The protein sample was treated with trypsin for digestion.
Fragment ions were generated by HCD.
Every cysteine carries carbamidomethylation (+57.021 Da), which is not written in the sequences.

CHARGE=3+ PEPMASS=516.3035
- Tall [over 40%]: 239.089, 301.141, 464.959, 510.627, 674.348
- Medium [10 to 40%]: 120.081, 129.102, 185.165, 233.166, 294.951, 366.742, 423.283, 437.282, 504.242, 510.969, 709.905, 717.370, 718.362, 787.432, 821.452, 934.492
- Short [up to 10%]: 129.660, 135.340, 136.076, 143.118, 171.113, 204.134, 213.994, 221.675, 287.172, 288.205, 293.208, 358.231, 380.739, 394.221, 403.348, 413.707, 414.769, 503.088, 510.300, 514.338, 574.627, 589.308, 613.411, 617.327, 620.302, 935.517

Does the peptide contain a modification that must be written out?
The answer is no.

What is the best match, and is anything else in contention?
KSGKLVFLGLDNAGK (99%)

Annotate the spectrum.
120.081 (Imm-F); 129.102 (y1-H2O); 143.118 (internal LG-CO); 171.113 (internal LG); 204.134 (y2); 380.739 (b7 2+); 394.221 (y8 2+); 437.282 (b8 2+); 504.242 (y5); 510.300 (prec-H2O 3+); 510.627 (prec-NH3 3+); 514.338 (b5); 613.411 (b6); 617.327 (y6); 674.348 (y7); 709.905 (y14 2+); 787.432 (y8); 934.492 (y9)

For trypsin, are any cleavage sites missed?
Yes, 2; the enzyme did not cut after K1 and K4.

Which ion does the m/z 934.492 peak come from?
Ion y9 is the peak at m/z 934.492: the last 9 residues (FLGLDNAGK), charge 1+.

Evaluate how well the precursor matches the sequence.
By calculation the m/z is 516.3032, which means an error of +0.5 ppm.

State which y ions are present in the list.
y2, y5, y6, y7, y8, y9 and y14.